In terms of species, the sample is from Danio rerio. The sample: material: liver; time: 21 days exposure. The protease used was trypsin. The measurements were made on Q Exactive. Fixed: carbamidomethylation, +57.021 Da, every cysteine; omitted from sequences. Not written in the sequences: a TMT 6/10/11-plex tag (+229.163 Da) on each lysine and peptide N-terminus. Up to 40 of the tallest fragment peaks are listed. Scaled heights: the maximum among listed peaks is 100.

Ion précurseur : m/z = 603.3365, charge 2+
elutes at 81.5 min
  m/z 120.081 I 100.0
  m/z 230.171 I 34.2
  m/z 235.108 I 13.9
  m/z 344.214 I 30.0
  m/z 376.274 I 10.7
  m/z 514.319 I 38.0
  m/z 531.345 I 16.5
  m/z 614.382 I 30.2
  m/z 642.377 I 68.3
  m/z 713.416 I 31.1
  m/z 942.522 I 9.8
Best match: NLGQAIDFV, probability 0.98
Matched intensity: 87% | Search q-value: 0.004 | Species: Danio rerio
Fragment matches: 120.081 is imm(F); 642.377 is b4; 514.319 is b3; 230.171 is cleaved tag; 713.416 is b5; 614.382 is a4; 344.214 is b1